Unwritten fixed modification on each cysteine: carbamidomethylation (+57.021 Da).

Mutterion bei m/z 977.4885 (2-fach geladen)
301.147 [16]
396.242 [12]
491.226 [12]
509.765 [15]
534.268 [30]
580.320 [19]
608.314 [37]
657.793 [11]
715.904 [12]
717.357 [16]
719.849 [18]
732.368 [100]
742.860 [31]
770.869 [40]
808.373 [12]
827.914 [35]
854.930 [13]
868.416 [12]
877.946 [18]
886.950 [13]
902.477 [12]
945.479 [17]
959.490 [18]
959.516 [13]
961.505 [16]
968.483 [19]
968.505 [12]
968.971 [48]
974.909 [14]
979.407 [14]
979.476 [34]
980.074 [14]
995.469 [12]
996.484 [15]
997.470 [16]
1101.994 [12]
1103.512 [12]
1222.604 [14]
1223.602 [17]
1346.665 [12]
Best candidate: SNVLGHMQQGGLPTPFDR
Assignment confidence: 90%
Close rivals: none
Modified residues: none | Monoisotopic mass: 1952.9527 Da | Precursor mass error: +5.0 ppm | Backbone bonds with an ion: 7 of 17 | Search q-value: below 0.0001
Matched peaks:
301.147 [16] b3
396.242 [12] none
491.226 [12] none
509.765 [15] none
534.268 [30] y4
580.320 [19] a6
608.314 [37] b6
657.793 [11] none
715.904 [12] none
717.357 [16] none
719.849 [18] none
732.368 [100] y6
742.860 [31] none
770.869 [40] y14²⁺
808.373 [12] none
827.914 [35] none
854.930 [13] none
868.416 [12] y16-NH3²⁺
877.946 [18] none
886.950 [13] none
902.477 [12] y8
945.479 [17] none
959.490 [18] y9
959.516 [13] none
961.505 [16] none
968.483 [19] p-H2O²⁺
968.505 [12] none
968.971 [48] p-NH3²⁺
974.909 [14] none
979.407 [14] none
979.476 [34] none
980.074 [14] none
995.469 [12] b9
996.484 [15] none
997.470 [16] none
1101.994 [12] none
1103.512 [12] none
1222.604 [14] b12
1223.602 [17] b12 iso1
1346.665 [12] y12

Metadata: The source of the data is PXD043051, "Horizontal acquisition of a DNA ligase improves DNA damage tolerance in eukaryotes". The sample was obtained from Adineta vaga. Sample conditions: material: whole animal soluble protein extract. enzyme=trypsin. Instrument for these spectra: timsTOF Pro.